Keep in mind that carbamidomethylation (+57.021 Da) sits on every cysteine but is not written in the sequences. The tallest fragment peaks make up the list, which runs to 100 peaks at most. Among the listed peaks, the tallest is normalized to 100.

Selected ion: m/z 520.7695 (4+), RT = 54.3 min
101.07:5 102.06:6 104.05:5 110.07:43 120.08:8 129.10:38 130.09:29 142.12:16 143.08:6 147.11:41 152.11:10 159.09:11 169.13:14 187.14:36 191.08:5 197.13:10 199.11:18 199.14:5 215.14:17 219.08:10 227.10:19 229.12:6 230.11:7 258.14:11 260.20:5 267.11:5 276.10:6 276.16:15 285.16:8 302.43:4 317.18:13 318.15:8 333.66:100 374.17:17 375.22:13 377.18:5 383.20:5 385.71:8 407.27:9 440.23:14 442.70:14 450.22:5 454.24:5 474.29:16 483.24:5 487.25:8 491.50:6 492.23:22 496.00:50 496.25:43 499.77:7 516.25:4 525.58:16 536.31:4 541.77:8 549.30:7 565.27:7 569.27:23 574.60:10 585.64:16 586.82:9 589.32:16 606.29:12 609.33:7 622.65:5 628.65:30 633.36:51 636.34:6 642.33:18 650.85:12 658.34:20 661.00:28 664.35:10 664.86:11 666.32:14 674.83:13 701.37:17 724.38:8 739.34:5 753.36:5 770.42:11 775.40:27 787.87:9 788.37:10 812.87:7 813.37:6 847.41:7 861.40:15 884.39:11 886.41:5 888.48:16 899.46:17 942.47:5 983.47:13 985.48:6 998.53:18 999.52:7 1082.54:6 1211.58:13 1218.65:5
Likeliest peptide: VPEARPN[+0.9840]SMVVEHPEFLK [0.90]
Modified residues: deamidation on N7
Monoisotopic mass: 2079.0459 Da
Mass error: +1.4 ppm
Intensity explained: 47%
Bonds covered: 13 of 17
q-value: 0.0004
Protein: Gelsolin (GSN, P06396)
Measured neutral mass: 2079.049 Da
Stretches of unproven order: A4-N7, S8-M9
What each peak is: imm E at 102.06; imm M at 104.05; imm H at 110.07; imm F at 120.08; y(1)-H2O at 129.10; y(1)-NH3 at 130.09; y(1) at 147.11; a(2) at 169.13; b(2) at 197.13; y(2) at 260.20; y(5)++ at 317.18; int SMV at 318.15; int PEF at 374.17; b(7)++ at 383.20; y(6)++ at 385.71; y(3) at 407.27; int ARPN[+0.9840] at 440.23; int PEAR at 454.24; b(13)+++ at 483.24; int PEFL at 487.25; b(9)++ at 492.23; y(17)++++ at 496.00; y(17)++++ iso1 at 496.25; y(8)++ at 499.77; y(4) at 536.31; b(10)++ at 541.77; y(9)++ at 549.30; y(15)+++ at 585.64; y(16)+++ at 628.65; y(5) at 633.36; y(11)++ at 658.34; y(17)+++ at 661.00; int PEARPN[+0.9840] at 666.32; y(6) at 770.42; y(7) at 899.46; y(16)++ at 942.47; b(9) at 983.47; y(8) at 998.53; b(10) at 1082.54

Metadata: Taxonomy: Homo sapiens. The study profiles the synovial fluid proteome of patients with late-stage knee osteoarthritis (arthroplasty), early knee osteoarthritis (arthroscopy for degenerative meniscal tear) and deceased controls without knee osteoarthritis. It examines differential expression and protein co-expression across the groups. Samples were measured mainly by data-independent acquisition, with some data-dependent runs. The sample: material: synovial fluid; clinical group: knee osteoarthritis. Peptides were generated by digestion with trypsin. Data were collected with HCD fragmentation on Q Exactive HF-X.